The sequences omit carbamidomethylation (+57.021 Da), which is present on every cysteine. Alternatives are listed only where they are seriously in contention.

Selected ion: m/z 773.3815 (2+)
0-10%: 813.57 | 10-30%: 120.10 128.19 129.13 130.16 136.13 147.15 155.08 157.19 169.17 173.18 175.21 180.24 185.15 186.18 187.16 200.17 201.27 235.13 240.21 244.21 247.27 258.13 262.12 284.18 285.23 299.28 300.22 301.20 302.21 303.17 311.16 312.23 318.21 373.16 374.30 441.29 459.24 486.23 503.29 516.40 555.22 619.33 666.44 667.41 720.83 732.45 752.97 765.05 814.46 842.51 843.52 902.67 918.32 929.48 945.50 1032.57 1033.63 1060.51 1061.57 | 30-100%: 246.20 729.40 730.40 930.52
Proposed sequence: LADGEMSLPGTLDAR
ID confidence: 99%
Elemental formula: C64H108N18O24S
Calculated monoisotopic mass: 1544.7505 Da
Share of listed intensity explained: 26%
Observed mass: 1544.748 Da
Labelled peaks:
| m/z | ion |
|---|---|
| 157.19 | a2 |
| 175.21 | y1 |
| 185.15 | b2 |
| 246.20 | y2 |
| 300.22 | b3 |
| 486.23 | b5 |
| 729.40 | y7 |
| 842.51 | y8 |
| 929.48 | y9 |
| 1060.51 | y10 |

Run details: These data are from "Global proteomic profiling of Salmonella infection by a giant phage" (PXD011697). Sample conditions: organism: Salmonella enterica serovar Typhimurium; material: cells; medium: M9CA medium with glucose. The protein sample was treated with trypsin for digestion. What were the spectra measured on? Orbitrap Fusion Lumos. MS2 resolution: low (0.5 m/z tolerance).